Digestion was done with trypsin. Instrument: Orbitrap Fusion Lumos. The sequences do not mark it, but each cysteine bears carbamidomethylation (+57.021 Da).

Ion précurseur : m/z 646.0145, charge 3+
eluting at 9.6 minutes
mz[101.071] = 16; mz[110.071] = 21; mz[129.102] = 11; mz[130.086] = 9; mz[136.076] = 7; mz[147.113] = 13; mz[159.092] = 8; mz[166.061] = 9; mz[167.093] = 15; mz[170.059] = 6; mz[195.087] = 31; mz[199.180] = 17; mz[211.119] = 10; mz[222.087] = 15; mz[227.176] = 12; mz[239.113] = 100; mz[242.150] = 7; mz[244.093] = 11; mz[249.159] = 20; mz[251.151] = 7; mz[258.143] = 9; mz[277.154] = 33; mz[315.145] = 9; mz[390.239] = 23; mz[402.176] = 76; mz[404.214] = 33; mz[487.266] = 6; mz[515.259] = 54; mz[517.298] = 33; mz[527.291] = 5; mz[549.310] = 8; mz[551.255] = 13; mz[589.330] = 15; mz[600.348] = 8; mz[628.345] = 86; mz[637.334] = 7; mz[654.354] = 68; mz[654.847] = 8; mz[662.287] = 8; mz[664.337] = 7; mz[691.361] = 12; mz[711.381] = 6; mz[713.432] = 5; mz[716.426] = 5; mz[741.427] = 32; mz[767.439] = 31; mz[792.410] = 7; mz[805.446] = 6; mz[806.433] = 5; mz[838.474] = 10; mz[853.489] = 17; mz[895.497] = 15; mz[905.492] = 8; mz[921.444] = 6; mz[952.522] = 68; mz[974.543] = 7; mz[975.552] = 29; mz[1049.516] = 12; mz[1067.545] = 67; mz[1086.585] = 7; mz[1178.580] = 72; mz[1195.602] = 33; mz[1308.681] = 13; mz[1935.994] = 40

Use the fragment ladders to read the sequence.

A neutral mass of 1935.022 Da follows from the precursor at m/z 646.0145 with charge 3+.

y ions: C-terminus first, starting mass water plus a proton (19.018):
y1 147.113: +128.095 = K
y? 404.214: +257.101 = a gap that may be A + W, or C(+57.02) + P, or E + Q (this step gives no order)
y? 517.298: +113.084 = L/I
y? 654.354: +137.056 = H
y? 767.439: +113.085 = L/I
y? 838.474: +71.035 = A
y? 895.497: +57.023 = G
y? 952.522: +57.025 = G
y? 1067.545: +115.023 = D
y? 1195.602: +128.057 = Q
y? 1308.681: +113.079 = L/I
Whole peptide (MH+) minus the last y ion: 627.35 = an unassigned stretch

Take a proton (1.007) as the start and read the b series from the N-terminus:
b2 239.113: +238.106 = a gap that may be H + T (this step gives no order)
b3 402.176: +163.063 = Y
b4 515.259: +113.083 = L/I
b5 628.345: +113.086 = L/I
b6 741.427: +113.082 = L/I

These steps get as far as <238.106>YLLLQDGGALHL<257.101>K, leaving the gaps open. Any L could be I.

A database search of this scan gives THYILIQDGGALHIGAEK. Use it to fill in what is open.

The gap of 238.106 is TH, calculated 238.107.
The gap of 257.101 is GAE, calculated 257.101.
The whole peptide comes to 1935.021 Da, against 1935.022 measured.

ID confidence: high
Labelled peaks:
imm Q	101.071
imm H	110.071
y1-H2O+	129.102
y1-NH3+	130.086
imm Y	136.076
y1+	147.113
int IL-CO	199.180
a2+	211.119
int IL	227.176
b2+	239.113
int IQ	242.150
int QD	244.093
int YI-CO	249.159
int LH	251.151
y2-H2O+	258.143
int YI	277.154
int YIL	390.239
b3+	402.176
y4+	404.214
a4+	487.266
b4+	515.259
y5+	517.298
a5+	600.348
b5+	628.345
y6-NH3+	637.334
y6+	654.354
y13++	654.847
a6+	713.432
b6+	741.427
y7+	767.439
y8+	838.474
y9+	895.497
y10+	952.522
y11+	1067.545
y12-NH3+	1178.580
y12+	1195.602
y13+	1308.681